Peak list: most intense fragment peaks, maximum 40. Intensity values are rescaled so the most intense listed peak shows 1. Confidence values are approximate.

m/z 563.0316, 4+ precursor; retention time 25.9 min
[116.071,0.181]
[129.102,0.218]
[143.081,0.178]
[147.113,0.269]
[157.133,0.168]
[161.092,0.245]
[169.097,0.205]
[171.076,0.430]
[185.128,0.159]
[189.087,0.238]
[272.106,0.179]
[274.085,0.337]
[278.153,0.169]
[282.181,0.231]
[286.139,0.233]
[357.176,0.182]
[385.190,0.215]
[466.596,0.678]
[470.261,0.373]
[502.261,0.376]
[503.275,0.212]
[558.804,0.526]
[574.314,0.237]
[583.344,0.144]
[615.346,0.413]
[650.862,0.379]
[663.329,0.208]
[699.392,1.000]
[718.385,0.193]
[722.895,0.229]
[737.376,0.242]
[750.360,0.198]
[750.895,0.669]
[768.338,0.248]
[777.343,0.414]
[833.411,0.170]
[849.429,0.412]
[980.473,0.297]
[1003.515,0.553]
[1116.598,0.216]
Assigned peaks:
* 147.113 = y1
* 503.275 = y4
* 574.314 = y5
* 737.376 = y6
* 777.343 = y13(2+)
* 185.128 = b2
* 470.261 = b5
* 583.344 = b6
* 129.102 = y1-H2O
* 768.338 = y13-H2O(2+)
* 157.133 = a2
* 272.106 = int. APC
* 286.139 = int. ADV
* 357.176 = int. ADVA
Assignment: LADVAIIGTQDDYHYAPCRK (90%)
Modifications: none
Precursor error: +1.2 ppm
Share of listed intensity explained: 27%
Bond coverage: 8 of 19
Protein's organism: Akkermansia muciniphila
Measured neutral mass: 2248.097 Da
Order taken from the database: L1-A2, D3-A5, G8-H14, P17-R19

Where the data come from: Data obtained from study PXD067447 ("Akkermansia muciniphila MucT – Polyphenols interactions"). In terms of species, the sample is from Akkermansia muciniphila ATCC BAA-835. Sample details: strain: MucT (ATCC BAA-835); material: cells; medium: basal medium; treatment: vehicle control; time: 21 h. Proteins were proteolysed with trypsin. Spectra were acquired by HCD fragmentation; the instrument was Orbitrap Exploris 480.